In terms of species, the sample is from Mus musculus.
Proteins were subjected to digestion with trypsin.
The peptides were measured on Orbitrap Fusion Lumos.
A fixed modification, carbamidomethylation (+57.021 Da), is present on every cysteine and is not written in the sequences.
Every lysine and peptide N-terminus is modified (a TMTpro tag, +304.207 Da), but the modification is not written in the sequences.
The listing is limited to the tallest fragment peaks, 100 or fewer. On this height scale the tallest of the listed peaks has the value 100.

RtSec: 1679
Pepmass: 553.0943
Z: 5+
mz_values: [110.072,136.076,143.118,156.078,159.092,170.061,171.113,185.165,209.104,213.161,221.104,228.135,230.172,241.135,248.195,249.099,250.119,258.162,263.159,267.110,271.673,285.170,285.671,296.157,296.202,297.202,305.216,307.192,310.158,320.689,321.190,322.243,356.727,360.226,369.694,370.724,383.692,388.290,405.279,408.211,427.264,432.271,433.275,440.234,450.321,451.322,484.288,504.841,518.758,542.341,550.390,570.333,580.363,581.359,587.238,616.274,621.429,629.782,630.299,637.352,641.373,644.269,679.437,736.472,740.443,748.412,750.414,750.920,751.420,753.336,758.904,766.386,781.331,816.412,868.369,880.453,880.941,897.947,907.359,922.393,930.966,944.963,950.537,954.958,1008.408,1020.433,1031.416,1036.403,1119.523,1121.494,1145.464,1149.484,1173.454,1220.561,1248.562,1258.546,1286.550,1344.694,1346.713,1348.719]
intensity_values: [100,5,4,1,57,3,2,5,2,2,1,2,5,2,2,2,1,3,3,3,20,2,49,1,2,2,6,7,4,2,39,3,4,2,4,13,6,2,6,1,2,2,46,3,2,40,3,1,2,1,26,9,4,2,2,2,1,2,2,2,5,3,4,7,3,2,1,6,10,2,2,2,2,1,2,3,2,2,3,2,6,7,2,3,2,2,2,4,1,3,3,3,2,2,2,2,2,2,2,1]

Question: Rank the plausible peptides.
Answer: QHAVINYDQDRDEHWVK - secure

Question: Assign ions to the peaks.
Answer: 110.07 (H immonium), 159.09 (W immonium), 285.67 (b2++), 433.28 (b1+), 451.32 (y1+), 321.19 (b3++), 550.39 (y2+), 370.72 (b4++), 570.33 (b2+), 736.47 (y3+), 944.96 (b13++), 405.28 (a1+), 305.22 (whole tag), 641.37 (b3+), 185.17 (internal VI-CO), 136.08 (Y immonium), 143.12 (internal AV-CO), 954.96 (y12++), 484.29 (b6++), 740.44 (b4+), 267.11 (internal EH), 360.23 (y3-NH3++), 427.26 (b5++), 171.11 (internal AV), 249.10 (internal EH-H2O), 209.10 (internal HA), 637.35 (y7++), 950.54 (b6-NH3+), 228.14 (internal IN), 758.90 (y9++), 897.95 (y11++), 213.16 (internal VI), 816.41 (y10++), 542.34 (a2+)

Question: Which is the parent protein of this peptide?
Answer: Centrosomal protein of 170 kDa protein B (Cep170b, Q80U49), residues 42 to 58.

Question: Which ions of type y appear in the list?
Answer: y1, y2, y3, y7, y9, y10, y11 and y12.

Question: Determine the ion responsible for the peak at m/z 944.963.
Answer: m/z 944.963 = b13++; the first 13 residues (QHAVINYDQDRDE), charge 2+.

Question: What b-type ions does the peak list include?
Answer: b1, b2, b3, b4, b5, b6 and b13.